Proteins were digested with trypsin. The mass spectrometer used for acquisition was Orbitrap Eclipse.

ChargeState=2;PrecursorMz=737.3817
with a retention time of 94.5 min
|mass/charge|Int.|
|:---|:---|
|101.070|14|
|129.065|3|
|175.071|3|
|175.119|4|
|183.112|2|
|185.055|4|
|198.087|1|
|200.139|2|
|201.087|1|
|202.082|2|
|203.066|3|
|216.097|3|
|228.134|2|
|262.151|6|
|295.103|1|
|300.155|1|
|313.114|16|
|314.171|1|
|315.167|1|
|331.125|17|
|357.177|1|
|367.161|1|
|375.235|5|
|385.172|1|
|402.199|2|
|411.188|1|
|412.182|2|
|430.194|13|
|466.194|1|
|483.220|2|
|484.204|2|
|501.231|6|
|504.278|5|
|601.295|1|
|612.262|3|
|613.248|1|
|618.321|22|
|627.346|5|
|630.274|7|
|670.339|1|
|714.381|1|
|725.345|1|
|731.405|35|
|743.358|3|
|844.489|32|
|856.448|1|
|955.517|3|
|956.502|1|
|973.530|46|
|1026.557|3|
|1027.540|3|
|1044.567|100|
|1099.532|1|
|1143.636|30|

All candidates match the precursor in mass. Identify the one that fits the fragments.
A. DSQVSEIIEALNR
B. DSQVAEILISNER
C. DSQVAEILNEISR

C. Matched fragment ions of the b and y series: 6 for A, 14 for B and 18 for C.

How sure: confident, 99%
Peak assignments:
  101.070 immonium Q
  175.071 a2
  175.119 y1
  185.055 b2-H2O
  198.087 int. SQ-H2O
  200.139 int. QV-CO
  201.087 int. AE
  203.066 b2
  216.097 int. SQ
  228.134 int. QV
  262.151 y2
  300.155 int. VAE
  313.114 b3-H2O
  314.171 int. AEI
  315.167 int. SQV
  331.125 b3
  357.177 int. LNE
  375.235 y3
  402.199 a4
  412.182 b4-H2O
  430.194 b4
  483.220 b5-H2O
  484.204 b5-NH3
  501.231 b5
  504.278 y4
  601.295 y5-NH3
  612.262 b6-H2O
  613.248 b6-NH3
  618.321 y5
  627.346 y11-H2O^2
  630.274 b6
  714.381 y6-NH3
  725.345 b7-H2O
  731.405 y6
  743.358 b7
  844.489 y7
  856.448 b8
  955.517 y8-H2O
  956.502 y8-NH3
  973.530 y8
  1026.557 y9-H2O
  1027.540 y9-NH3
  1044.567 y9
  1099.532 b10
  1143.636 y10